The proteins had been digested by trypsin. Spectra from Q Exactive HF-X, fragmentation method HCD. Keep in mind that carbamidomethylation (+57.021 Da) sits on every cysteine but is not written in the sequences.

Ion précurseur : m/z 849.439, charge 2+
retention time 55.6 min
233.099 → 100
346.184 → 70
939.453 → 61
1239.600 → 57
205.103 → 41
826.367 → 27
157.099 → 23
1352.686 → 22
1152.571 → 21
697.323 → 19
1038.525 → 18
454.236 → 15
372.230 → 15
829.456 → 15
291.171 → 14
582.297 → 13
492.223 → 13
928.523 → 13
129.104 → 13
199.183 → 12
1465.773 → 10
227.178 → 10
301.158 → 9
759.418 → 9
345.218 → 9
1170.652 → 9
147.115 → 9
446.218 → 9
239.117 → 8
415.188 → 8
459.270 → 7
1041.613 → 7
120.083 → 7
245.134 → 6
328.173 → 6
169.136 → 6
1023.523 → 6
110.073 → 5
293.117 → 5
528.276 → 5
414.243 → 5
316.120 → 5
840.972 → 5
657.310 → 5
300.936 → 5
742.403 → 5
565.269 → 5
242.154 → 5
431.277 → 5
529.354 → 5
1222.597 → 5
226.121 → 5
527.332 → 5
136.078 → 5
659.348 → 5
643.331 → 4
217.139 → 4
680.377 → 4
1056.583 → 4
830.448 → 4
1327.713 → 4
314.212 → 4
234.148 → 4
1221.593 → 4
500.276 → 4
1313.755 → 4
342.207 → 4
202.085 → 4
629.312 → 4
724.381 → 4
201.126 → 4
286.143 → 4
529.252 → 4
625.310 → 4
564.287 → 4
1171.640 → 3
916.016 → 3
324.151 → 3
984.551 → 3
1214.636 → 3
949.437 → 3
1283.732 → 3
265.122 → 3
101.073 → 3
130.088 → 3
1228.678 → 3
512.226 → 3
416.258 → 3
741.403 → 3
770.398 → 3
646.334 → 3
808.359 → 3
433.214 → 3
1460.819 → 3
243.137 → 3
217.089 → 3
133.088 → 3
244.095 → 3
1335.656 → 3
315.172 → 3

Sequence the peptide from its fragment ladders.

A precursor at m/z 849.439 with charge 2+ means a neutral mass of 1696.863 Da.

We read the y series from the C-terminus, starting from water plus a proton (19.018):
y1 147.115: +128.097 = K
y2 234.148: +87.033 = S
y3 291.171: +57.023 = G
y4 454.236: +163.065 = Y
y5 582.297: +128.061 = Q
y6 697.323: +115.026 = D
y7 826.367: +129.044 = E
y8 939.453: +113.086 = L/I
y9 1038.525: +99.072 = V
y10 1152.571: +114.046 = N
y11 1239.600: +87.029 = S
y12 1352.686: +113.086 = L/I
y13 1465.773: +113.087 = L/I
MH+ exceeds the last y ion by 232.10, corresponding to a mass that would fit M + T

b series, N-terminal end first, starting from the mass of a proton (1.007):
b2 233.099: +232.092 = a mass that would fit M + T
b3 346.184: +113.085 = L/I
b4 459.270: +113.086 = L/I
b ion 759.418: +300.148 = a stretch that the mass alone does not identify

Putting the steps together: [gap 232.092]LLSNVLEDQYGSK. This is not a full sequence. L is written for L/I.

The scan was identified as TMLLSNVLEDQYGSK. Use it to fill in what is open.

TM weighs 232.088, for the gap of 232.092.
Peptide mass: 1696.834 Da (calculated).

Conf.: 99%
Explained peaks:
  101.07 imm Q
  129.10 y1-H2O
  130.09 y1-NH3
  136.08 imm Y
  147.12 y1
  199.18 internal-LL-CO
  201.13 internal-LS
  202.09 internal-SN
  205.10 a2
  217.14 internal-ML-CO
  227.18 internal-LL
  233.10 b2
  234.15 y2
  243.14 internal-LE
  244.10 internal-DQ
  245.13 internal-ML
  291.17 y3
  314.21 internal-LLS
  315.17 internal-LSN
  328.17 b3-H2O
  342.21 internal-VLE
  346.18 b3
  414.24 internal-LSNV
  431.28 a4
  454.24 y4
  459.27 b4
  564.29 y5-H2O
  565.27 y5-NH3
  582.30 y5
  697.32 y6
  724.38 y13-H2O^2+
  741.40 b7-H2O
  759.42 b7
  808.36 y7-H2O
  826.37 y7
  939.45 y8
  1038.53 y9
  1152.57 y10
  1221.59 y11-H2O
  1222.60 y11-H2O isotope
  1239.60 y11
  1335.66 y12-NH3
  1352.69 y12
  1465.77 y13